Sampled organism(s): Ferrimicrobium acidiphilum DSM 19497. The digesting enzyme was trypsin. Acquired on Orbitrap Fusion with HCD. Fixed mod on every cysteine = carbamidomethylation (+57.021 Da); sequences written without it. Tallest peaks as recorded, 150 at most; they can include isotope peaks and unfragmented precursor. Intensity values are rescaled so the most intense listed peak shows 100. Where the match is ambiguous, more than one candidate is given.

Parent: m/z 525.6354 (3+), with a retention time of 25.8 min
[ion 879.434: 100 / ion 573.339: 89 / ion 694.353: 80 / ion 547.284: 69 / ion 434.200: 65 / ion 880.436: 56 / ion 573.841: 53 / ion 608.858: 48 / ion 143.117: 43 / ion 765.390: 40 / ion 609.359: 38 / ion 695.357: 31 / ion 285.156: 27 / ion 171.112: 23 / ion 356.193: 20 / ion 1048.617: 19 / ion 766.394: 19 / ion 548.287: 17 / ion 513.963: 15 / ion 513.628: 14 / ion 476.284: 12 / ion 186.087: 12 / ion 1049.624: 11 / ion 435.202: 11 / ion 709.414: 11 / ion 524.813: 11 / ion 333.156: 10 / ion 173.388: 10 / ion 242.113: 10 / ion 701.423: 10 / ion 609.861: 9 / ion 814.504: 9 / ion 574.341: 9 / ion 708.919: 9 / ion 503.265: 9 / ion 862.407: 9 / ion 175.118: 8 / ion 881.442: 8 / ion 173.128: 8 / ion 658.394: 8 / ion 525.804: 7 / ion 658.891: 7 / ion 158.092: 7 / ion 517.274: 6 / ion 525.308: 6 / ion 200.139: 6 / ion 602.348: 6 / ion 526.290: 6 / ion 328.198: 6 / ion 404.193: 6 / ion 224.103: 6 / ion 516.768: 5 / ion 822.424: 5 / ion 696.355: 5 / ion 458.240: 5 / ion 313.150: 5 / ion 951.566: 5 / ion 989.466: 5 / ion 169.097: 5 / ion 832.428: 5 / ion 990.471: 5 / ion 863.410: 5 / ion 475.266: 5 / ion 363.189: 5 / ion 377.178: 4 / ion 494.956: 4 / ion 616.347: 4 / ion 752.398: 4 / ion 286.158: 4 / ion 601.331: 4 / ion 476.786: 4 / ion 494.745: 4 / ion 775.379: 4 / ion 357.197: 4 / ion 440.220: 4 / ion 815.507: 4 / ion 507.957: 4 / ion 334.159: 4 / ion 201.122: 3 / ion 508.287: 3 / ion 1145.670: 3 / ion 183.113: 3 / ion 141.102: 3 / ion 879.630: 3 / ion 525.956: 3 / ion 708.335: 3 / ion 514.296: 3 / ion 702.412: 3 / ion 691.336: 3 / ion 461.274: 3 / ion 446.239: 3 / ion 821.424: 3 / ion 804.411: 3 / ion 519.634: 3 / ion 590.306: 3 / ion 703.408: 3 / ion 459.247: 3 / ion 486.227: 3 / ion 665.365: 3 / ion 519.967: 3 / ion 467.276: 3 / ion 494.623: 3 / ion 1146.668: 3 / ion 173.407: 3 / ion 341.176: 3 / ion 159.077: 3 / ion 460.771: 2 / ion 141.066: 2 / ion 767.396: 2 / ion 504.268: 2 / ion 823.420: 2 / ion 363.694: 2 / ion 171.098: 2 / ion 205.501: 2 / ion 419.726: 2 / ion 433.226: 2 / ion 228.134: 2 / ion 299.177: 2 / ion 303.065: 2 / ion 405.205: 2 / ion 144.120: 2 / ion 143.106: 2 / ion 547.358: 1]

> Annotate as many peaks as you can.
602.348 y6+ | 701.423 y7+ +V | 814.504 y8+ +L | 951.566 y9+ +H | 476.284 y9++ | 1048.617 y10+ +P | 1145.670 y11+ +P | 573.339 y11++ | 608.858 y12++ +A | 658.394 y13++ +V | 708.919 y14++ +T | 159.077 b2+ +GT | 467.276 y9-H2O++ | 141.066 b2-H2O+ | 242.113 b3-H2O+ | 519.634 precursor-H2O+++ | 476.786 y9++ isotope | 519.967 precursor-H2O+++ isotope | 573.841 y11++ isotope | 574.341 y11++ 2nd isotope | 609.359 y12++ isotope | 609.861 y12++ 2nd isotope | 658.891 y13++ isotope | 815.507 y8+ isotope | 1049.624 y10+ isotope | 1146.668 y11+ isotope

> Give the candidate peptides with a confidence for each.
1) GTTVAPPHLVVTTGPK, near certain, 99%
Apparently also in the isolation window: AVNAFLGSDR/2 at m/z 525.27, with 171.112 b2+ | 175.118 y1+ | 285.156 b3+ | 356.193 b4+ | 377.178 y3+ | 434.200 y4+ | 503.265 b5+ | 547.284 y5+ | 616.347 b6+ | 694.353 y6+ | 765.390 y7+ | 879.434 y8+